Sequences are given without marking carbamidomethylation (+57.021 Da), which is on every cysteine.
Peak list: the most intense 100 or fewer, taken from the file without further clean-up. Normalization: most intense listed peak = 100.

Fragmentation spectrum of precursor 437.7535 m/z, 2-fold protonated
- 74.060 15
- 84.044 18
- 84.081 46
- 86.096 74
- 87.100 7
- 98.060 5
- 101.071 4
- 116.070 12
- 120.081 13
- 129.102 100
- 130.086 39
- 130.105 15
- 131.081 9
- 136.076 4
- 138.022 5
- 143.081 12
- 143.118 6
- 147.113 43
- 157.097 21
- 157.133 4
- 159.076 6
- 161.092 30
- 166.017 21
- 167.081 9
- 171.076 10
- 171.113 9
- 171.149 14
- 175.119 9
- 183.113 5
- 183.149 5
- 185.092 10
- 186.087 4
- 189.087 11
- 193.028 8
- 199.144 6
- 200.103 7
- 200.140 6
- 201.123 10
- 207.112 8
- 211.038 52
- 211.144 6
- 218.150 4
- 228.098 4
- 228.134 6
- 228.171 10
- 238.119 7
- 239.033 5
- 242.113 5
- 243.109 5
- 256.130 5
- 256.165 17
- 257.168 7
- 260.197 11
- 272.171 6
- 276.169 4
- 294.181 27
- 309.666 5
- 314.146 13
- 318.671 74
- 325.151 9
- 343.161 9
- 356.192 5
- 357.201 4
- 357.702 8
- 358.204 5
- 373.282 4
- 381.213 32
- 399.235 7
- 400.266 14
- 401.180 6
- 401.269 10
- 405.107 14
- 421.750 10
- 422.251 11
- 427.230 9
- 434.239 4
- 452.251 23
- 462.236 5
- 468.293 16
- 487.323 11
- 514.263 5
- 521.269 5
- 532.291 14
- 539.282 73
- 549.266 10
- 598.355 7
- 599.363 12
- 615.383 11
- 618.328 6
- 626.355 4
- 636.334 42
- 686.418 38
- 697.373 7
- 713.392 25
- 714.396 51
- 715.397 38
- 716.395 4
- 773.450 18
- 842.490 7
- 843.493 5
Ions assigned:
147.113,y1 +K
260.197,y2 +L
373.282,y3 +I
487.323,y4 +N
615.383,y5 +Q
686.418,y6 +A
773.450,y7 +S
189.087,b2 +TS
129.102,y1-H2O
130.086,y1-NH3
598.355,y5-NH3
171.076,b2-H2O
242.113,b3-H2O
74.060,a1
161.092,a2
314.146,internal-AQN
356.192,internal-QNI
401.180,internal-SAQN
427.230,internal-AQNI
84.044,immonium Q-NH3
84.081,immonium K-NH3
86.096,immonium L/I
101.071,immonium Q
87.100,immonium L/I 13C
130.105,y1-H2O 13C
Proposed peptide: TSAQNILK
Confidence: 99%
Modified residues: none
Chemical formula: C37H67N11O13
Intensity explained: 36%
Cleavages seen: 7 of 7
From protein: Tetrapyrrole-binding protein (KIW84_075813, A0A9D4ZYK1)
Protein's organism: Pisum sativum
Observed mass: 873.492 Da

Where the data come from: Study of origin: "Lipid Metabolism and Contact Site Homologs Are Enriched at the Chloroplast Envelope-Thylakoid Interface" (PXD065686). In terms of species, the sample is from Lathyrus oleraceus. Sample details: material: chloroplast membrane fraction; extract: sucrose gradient membrane fraction, in-gel tryptic digest. Protease used: trypsin. Measured on Orbitrap Eclipse.